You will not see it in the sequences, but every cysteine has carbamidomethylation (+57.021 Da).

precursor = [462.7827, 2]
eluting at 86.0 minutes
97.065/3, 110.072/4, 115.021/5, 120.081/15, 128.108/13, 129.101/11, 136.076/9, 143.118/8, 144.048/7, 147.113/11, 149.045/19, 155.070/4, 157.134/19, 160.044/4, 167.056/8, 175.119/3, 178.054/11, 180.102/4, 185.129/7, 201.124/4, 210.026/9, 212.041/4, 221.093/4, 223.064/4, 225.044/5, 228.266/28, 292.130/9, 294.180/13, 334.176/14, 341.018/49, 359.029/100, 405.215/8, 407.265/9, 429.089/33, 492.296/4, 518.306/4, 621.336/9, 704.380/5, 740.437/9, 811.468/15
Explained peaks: 147.113 y1+ +K; 294.180 y2+ +F; 407.265 y3+ +L; 740.437 y6+ +GYL; 811.468 y7+ +A; 185.129 b2+ +IA; 405.215 b4+ +GY; 518.306 b5+ +L; 129.101 y1-H2O+; 157.134 a2+; 292.130 internal AGY; 334.176 internal GYL; 120.081 imm F; 136.076 imm Y
Potential peptides:
1. IAGYLLFK (confidence 0.99)
Modifications: none | Monoisotopic mass: 923.5480 Da | Matched intensity: 30% | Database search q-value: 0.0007

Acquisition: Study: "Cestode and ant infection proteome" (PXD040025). Taxon: Temnothorax nylanderi. Proteolysis: trypsin. Spectra were acquired by HCD fragmentation; the instrument was Q Exactive HF.